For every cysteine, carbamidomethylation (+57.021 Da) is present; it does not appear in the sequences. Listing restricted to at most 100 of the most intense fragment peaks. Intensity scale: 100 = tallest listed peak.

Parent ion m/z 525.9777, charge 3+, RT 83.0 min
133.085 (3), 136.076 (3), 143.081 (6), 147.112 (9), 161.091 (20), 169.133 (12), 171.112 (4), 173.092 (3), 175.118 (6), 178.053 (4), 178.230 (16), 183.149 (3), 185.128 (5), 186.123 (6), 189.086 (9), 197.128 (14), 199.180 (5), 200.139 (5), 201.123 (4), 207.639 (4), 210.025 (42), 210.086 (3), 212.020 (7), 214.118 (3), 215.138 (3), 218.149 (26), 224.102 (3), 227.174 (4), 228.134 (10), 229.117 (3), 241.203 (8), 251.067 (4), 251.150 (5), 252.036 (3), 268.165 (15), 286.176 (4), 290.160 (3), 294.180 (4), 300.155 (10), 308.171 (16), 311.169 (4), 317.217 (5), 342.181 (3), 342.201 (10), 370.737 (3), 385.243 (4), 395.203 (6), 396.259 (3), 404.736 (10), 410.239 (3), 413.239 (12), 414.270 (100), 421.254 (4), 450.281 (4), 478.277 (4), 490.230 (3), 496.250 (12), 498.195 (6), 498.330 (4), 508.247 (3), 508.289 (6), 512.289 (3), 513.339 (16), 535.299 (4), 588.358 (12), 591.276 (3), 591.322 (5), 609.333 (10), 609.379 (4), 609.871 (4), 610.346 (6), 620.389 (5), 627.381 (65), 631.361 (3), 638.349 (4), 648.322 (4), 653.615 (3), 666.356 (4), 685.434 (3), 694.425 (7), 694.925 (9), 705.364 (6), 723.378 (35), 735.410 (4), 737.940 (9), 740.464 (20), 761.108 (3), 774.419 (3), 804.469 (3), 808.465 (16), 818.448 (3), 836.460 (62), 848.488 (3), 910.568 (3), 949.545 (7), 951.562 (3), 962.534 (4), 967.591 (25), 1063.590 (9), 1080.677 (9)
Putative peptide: TSGIHIGGIINVPVAK [secure]
Mods: none; Error: -2.0 ppm; Bonds covered: 13 of 15; Order not shown by the fragments: G3-H5
Fragment ions:
* 147.112 = y1
* 161.091 = a2
* 169.133 = VP-CO internal
* 171.112 = GI internal
* 186.123 = NV-CO internal
* 189.086 = b2
* 197.128 = VP internal
* 199.180 = II-CO internal
* 200.139 = y2-H2O
* 201.123 = y2-NH3
* 207.639 = y4^2+
* 214.118 = NV internal
* 218.149 = y2
* 227.174 = II internal
* 228.134 = IN internal
* 251.150 = IH internal
* 268.165 = PVA internal
* 308.171 = GIH internal
* 311.169 = NVP internal
* 317.217 = y3
* 370.737 = y7^2+
* 395.203 = SGIH internal
* 396.259 = y4-H2O
* 410.239 = NVPV internal
* 414.270 = y4
* 421.254 = GIHI internal
* 496.250 = b5
* 513.339 = y5
* 591.322 = b6-H2O
* 609.333 = b6
* 627.381 = y6
* 666.356 = b7
* 694.425 = y14^2+
* 694.925 = y14^2+ iso1
* 705.364 = b8-H2O
* 723.378 = b8
* 737.940 = y15^2+
* 740.464 = y7
* 808.465 = a9
* 818.448 = b9-H2O
* 836.460 = b9
* 910.568 = y9
* 949.545 = b10
* 967.591 = y10
* 1063.590 = b11
* 1080.677 = y11

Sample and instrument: The sample analysed here came from Magallana hongkongensis. Method development for extracting proteins from microscopic biominerals, using the larval shells of the Hong Kong oyster. Shell proteins were extracted and analysed by bottom-up proteomics to establish a reproducible workflow. Recorded for this sample: material: larval shell; time: larva. The peptides result from digestion with trypsin. Fragmentation by HCD; spectra measured on Orbitrap Fusion Lumos.